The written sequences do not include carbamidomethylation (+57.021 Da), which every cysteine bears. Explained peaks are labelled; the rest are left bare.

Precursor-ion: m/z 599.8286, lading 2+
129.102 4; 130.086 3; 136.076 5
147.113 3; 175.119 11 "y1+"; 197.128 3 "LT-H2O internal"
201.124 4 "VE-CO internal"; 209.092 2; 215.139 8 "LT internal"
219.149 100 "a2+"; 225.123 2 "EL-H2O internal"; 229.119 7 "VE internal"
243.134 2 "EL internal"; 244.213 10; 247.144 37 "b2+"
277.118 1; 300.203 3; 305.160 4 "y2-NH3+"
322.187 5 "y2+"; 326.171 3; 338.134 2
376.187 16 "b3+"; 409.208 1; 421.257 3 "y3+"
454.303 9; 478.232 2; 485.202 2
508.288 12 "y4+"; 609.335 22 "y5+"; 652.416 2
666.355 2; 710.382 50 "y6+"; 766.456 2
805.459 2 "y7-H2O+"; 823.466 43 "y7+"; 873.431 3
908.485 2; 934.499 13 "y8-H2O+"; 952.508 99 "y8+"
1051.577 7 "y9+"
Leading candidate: FVELTTSVFR (99%)
Calculated mass: 1197.6394 Da; Explained intensity: 88%; Measured neutral mass: 1197.643 Da; Order taken from the database: none

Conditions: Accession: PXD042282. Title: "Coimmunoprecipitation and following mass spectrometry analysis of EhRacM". The biological material was derived from Entamoeba histolytica HM-1:IMSS. The sample: strain: HM-1:IMSS; material: trophozoites; genotype: HA-EhRacM overexpression; treatment: DSP crosslinking; medium: BIS medium; extract: anti-HA co-immunoprecipitation eluate. Digestion enzyme: trypsin. MS used: Orbitrap Fusion Lumos.